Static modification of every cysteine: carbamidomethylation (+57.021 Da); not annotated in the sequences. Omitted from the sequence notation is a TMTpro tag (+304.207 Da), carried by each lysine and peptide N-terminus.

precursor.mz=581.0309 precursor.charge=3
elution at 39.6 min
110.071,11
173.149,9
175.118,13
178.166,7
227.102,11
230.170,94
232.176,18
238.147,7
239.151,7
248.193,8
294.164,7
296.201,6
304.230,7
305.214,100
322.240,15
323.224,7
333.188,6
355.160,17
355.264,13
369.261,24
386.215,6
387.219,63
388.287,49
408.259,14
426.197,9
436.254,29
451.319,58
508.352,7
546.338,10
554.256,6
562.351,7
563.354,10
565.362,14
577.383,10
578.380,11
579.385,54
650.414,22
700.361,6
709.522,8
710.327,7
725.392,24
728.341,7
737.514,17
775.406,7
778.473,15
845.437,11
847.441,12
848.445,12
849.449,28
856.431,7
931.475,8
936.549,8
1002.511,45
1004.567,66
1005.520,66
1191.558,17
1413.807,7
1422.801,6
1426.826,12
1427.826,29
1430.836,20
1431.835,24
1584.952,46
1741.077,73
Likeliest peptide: KPEQAQK - very strong
Formula: C59[13C]21H136N14[15N]6O21; Precursor mass error: -0.4 ppm; Bond coverage: 4 of 6; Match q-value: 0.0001; Source protein: Probable RNA-binding protein 19 (Rbm19, Q8R3C6); Measured neutral mass: 1740.071 Da; Order taken from the database: P2-E3, A5-Q6
Labelled peaks:
mz,ion
451.32,y1
650.41,y3
778.47,y4
1004.57,y6
737.51,b1
369.26,b1^2
546.34,b4^2
562.35,y2-17
709.52,a1
1741.08,precursor
355.16,PEQ internal
426.20,PEQA internal
554.26,PEQAQ internal
305.21,intact tag

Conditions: Organism of origin: Mus musculus. Digestion enzyme: trypsin. Source instrument: Orbitrap Fusion Lumos.